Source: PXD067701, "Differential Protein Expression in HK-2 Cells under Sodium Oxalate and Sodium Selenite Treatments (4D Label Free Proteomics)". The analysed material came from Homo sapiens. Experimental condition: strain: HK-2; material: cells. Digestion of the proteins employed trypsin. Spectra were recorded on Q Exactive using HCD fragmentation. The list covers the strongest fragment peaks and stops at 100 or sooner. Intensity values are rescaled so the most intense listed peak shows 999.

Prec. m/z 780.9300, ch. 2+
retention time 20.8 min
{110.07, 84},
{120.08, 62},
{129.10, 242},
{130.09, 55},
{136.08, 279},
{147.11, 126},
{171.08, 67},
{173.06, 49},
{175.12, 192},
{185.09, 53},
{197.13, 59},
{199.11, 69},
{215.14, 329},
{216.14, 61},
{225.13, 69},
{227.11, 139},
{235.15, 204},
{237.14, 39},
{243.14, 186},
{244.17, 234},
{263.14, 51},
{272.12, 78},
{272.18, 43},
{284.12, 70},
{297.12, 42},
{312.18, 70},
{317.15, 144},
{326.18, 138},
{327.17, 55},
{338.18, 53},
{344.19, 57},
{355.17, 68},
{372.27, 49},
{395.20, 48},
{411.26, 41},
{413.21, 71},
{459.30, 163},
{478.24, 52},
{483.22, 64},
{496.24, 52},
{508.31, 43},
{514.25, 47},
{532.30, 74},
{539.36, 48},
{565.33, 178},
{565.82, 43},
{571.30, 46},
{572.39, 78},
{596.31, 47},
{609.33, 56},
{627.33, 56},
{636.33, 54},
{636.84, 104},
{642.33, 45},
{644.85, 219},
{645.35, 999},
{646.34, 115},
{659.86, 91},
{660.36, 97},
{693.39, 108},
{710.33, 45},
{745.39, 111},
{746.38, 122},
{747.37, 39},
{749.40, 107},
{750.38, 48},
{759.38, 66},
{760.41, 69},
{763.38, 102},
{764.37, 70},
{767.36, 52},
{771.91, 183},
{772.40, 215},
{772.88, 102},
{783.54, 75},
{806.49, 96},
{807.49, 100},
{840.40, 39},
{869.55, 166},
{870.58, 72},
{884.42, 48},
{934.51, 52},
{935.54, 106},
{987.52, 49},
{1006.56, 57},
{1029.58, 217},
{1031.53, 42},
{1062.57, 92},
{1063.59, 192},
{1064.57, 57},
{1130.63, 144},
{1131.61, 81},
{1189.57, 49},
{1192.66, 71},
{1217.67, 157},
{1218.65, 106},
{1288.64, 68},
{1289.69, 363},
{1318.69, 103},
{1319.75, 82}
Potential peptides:
1. ELTSTC(cam)SPIISKPK (99%)
PTMs: carbamidomethylation on C6
Explained intensity: 30%
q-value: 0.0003
Protein match: Heat shock 70 kDa protein 4 (HSPA4, P34932)
Position in protein: 774-787
Measured neutral mass: 1559.845 Da
Stretches of unproven order: E1-L2, S7-I9, K12-P13
Explained peaks:
- y1-H2O, 129.10
- y1-NH3, 130.09
- y1, 147.11
- a2, 215.14
- b2-H2O, 225.13
- b2, 243.14
- b3-H2O, 326.18
- b3, 344.19
- y3, 372.27
- internal SPII, 411.26
- b4-H2O, 413.21
- y4, 459.30
- b5-H2O, 514.25
- y10²⁺, 565.82
- y5, 572.39
- y11²⁺, 609.33
- y12²⁺, 659.86
- y12²⁺ 13C, 660.36
- p-H2O²⁺, 771.91
- p-NH3²⁺, 772.40
- y8, 869.55
- y9, 1029.58
- y10, 1130.63
- b11, 1189.57
- y11, 1217.67
- y12, 1318.69